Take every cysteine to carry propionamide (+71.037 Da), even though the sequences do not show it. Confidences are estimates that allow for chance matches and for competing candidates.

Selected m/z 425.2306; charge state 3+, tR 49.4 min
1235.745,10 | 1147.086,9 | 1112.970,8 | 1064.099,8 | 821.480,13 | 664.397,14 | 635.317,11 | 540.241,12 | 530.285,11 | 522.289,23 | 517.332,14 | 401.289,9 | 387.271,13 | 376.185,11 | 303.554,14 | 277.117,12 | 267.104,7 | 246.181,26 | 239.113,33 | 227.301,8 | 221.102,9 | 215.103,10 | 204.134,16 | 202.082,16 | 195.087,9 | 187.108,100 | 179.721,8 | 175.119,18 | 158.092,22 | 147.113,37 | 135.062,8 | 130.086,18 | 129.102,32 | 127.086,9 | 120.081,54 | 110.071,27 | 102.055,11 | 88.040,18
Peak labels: 147.113 (y1 +K) | 246.181 (y2 +V) | 522.289 (y4 +FE) | 821.480 (y7 +SIV) | 215.103 (b2 +DV) | 540.241 (b5 +THS) | 129.102 (y1-H2O) | 130.086 (y1-NH3) | 635.317 (b6-H2O) | 88.040 (a1) | 187.108 (a2) | 221.102 (int. TH-H2O) | 239.113 (int. TH) | 277.117 (int. FE) | 376.185 (int. VFE) | 102.055 (imm(E)) | 110.071 (imm(H)) | 120.081 (imm(F))
Top candidate: DVTHSIVFEVK
Match confidence: 0.99
PTMs: none; Protein: Ubiquitin-like modifier-activating enzyme ATG7 (ATG7, A0AAA9T663); Protein's organism: Bos taurus; Order not fixed by the main ion series: D1-V2, T3-H4, I6-V7, F8-E9

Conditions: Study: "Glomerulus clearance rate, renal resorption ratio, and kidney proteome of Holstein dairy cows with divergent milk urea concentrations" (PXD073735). The biological source of the sample is Bos taurus. Experimental condition: strain: German Holstein; material: kidney cortex and medulla; medium: total mixed ration, 15% crude protein. The digestion used trypsin. Instrument: Q Exactive HF.